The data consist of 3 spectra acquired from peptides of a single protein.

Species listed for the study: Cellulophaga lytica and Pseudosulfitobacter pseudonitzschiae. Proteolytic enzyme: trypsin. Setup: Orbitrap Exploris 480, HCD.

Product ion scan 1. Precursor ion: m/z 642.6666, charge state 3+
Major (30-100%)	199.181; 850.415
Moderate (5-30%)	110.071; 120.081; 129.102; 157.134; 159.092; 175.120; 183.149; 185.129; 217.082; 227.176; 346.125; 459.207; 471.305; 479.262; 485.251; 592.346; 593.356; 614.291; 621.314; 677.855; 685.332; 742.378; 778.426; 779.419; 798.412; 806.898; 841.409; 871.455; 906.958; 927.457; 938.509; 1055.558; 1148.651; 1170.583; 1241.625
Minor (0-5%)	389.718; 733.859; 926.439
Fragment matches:
| m/z | ion |
|---|---|
| 120.081 | imm F |
| 157.134 | int. LA-CO |
| 175.120 | y1 |
| 185.129 | int. LA |
| 199.181 | a2 |
| 217.082 | int. SE |
| 227.176 | b2 |
| 346.125 | int. SEE |
| 459.207 | int. LSEE |
| 485.251 | y3 |
| 614.291 | y4 |
| 621.314 | y10++ |
| 677.855 | y11++ |
| 685.332 | y5 |
| 733.859 | y12-NH3++ |
| 742.378 | y12++ |
| 798.412 | y6 |
| 806.898 | y13++ |
| 841.409 | y14-H2O++ |
| 850.415 | y14++ |
| 906.958 | y15++ |
| 927.457 | y7 |
| 1055.558 | y8 |
| 1170.583 | y9 |
| 1241.625 | y10 |
Proposed sequence: LLSEELADKELAEFYR (confidence 0.99)

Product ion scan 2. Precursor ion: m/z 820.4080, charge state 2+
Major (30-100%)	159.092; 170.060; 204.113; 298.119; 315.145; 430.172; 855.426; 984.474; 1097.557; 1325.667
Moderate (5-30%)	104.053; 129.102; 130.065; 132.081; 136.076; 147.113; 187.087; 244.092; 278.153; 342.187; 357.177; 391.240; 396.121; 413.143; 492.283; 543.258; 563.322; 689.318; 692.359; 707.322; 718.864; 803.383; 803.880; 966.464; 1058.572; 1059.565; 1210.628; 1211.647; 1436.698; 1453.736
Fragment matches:
| m/z | ion |
|---|---|
| 104.053 | imm M |
| 129.102 | y1-H2O |
| 136.076 | imm Y |
| 147.113 | y1 |
| 159.092 | imm W |
| 244.092 | int. QD |
| 278.153 | y2 |
| 298.119 | b2-NH3 |
| 315.145 | b2 |
| 357.177 | int. QDL |
| 391.240 | y3 |
| 413.143 | b3-NH3 |
| 430.172 | b3 |
| 492.283 | y4 |
| 543.258 | b4 |
| 563.322 | y5 |
| 692.359 | y6 |
| 718.864 | y12-NH3++ |
| 855.426 | y7 |
| 966.464 | y8-H2O |
| 984.474 | y8 |
| 1097.557 | y9 |
| 1210.628 | y10 |
| 1325.667 | y11 |
| 1436.698 | y12-NH3 |
| 1453.736 | y12 |
Proposed sequence: WQDLLEYEATLMK (confidence 0.99)

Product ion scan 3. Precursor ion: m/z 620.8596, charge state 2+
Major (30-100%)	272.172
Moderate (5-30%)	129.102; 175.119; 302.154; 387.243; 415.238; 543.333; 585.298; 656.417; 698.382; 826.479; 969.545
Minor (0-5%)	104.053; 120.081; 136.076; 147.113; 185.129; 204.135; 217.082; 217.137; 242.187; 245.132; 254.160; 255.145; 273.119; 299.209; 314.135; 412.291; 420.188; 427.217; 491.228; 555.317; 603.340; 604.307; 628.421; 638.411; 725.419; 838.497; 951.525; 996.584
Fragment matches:
| m/z | ion |
|---|---|
| 104.053 | imm M |
| 175.119 | y1 |
| 217.082 | int. TD |
| 217.137 | a2 |
| 242.187 | int. LK |
| 245.132 | b2 |
| 254.160 | y2-H2O |
| 255.145 | y2-NH3 |
| 272.172 | y2 |
| 299.209 | int. GLK |
| 302.154 | b3 |
| 314.135 | int. PTD |
| 387.243 | a4 |
| 412.291 | int. LGLK |
| 415.238 | b4 |
| 427.217 | int. LPTD |
| 543.333 | b5 |
| 585.298 | y5 |
| 628.421 | a6 |
| 638.411 | b6-H2O |
| 656.417 | b6 |
| 698.382 | y6 |
| 826.479 | y7 |
| 969.545 | b9 |
| 996.584 | y9 |
Proposed sequence: MLGLKLPTDPR (confidence 0.99)

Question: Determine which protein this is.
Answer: tRNA-hydroxylase (Celly_2569, F0RIP2, Cellulophaga lytica).

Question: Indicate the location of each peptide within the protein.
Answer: MLGLKLPTDPR (1-11), LLSEELADKELAEFYR (126-141), WQDLLEYEATLMK (171-183).

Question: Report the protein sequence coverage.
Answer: The peptides include 40 of the 193 residues of the protein (21%).